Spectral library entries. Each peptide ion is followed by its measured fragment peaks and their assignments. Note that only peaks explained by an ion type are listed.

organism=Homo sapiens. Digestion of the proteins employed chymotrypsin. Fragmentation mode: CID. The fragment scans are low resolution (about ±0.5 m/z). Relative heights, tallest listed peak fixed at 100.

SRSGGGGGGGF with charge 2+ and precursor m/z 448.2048
mass=166.12, height=27 <y1>
mass=223.14, height=18 <y2>
mass=227.18, height=7 <b2-17>
mass=244.17, height=11 <b2>
mass=280.16, height=6 <y3>
mass=337.22, height=9 <y4>
mass=365.78, height=21 <b10^2>
mass=388.32, height=14 <b4>
mass=394.24, height=5 <y5>
mass=439.10, height=100 <precursor-18^2>
mass=502.23, height=8 <b6>
mass=508.24, height=4 <y7>
mass=559.28, height=12 <b7>
mass=560.32, height=2 <b7 iso1>
mass=616.29, height=20 <b8>
mass=617.33, height=6 <b8 iso1>
mass=652.25, height=24 <y9>
mass=653.30, height=5 <y9 iso1>
mass=673.31, height=37 <b9>
mass=674.32, height=10 <b9 iso1>
mass=730.36, height=69 <b10>
mass=731.31, height=15 <b10 iso1>
P(correct): 99%

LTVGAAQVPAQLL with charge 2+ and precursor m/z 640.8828
mass=245.21, height=5 <y2>
mass=424.29, height=5 <b5-18>
mass=442.26, height=6 <b5>
mass=495.27, height=4 <b6-18>
mass=513.38, height=3 <b6>
mass=541.33, height=100 <y5>
mass=542.36, height=19 <y5 iso1>
mass=623.34, height=20 <b7-18 or y6-17>
mass=631.72, height=21 <precursor-18^2>
mass=722.37, height=30 <b8-18>
mass=740.39, height=73 <b8>
mass=741.40, height=19 <b8 iso1>
mass=768.46, height=7 <y7>
mass=822.47, height=3 <y8-17>
mass=839.52, height=14 <y8>
mass=840.54, height=5 <y8 iso1>
mass=908.48, height=3 <b10>
mass=967.49, height=3 <y10>
mass=1036.58, height=26 <b11>
mass=1037.54, height=9 <b11 iso1>
P(correct): 99%